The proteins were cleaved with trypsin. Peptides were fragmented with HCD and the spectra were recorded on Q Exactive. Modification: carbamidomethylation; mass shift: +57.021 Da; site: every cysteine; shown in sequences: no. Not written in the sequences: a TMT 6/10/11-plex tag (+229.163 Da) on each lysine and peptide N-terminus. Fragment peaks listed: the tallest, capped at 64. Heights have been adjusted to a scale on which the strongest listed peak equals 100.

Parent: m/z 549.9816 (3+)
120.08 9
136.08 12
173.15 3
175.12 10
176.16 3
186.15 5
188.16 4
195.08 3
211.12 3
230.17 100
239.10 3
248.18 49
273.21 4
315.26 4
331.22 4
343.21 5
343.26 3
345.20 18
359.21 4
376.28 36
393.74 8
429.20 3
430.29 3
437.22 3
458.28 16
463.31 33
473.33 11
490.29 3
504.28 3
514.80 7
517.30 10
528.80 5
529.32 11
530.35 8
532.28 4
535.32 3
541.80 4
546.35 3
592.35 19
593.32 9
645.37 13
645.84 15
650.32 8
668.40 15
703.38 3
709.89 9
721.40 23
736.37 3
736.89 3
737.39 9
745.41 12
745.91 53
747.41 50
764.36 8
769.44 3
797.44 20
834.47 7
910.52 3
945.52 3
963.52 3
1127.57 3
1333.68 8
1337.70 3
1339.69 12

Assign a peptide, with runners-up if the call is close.
EVARELEESK (99%)

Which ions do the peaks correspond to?
tag ion 230.17; a1 331.22; b4 2+ 343.21; b1 359.21; y1 376.28; a2 430.29; b2 458.28; y2 463.31; b7 2+ 528.80; b3 529.32; y3 592.35; b8 2+ 593.32; y9 2+ 645.37; b4-NH3 668.40; y4-H2O 703.38; y4 721.40; b5-NH3 797.44; y5 834.47; b6-NH3 910.52; y6 963.52

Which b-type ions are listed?
b1, b2, b3, b4, b7 and b8.

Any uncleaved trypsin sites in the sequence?
The enzyme failed to cut after R4, giving a count of 1.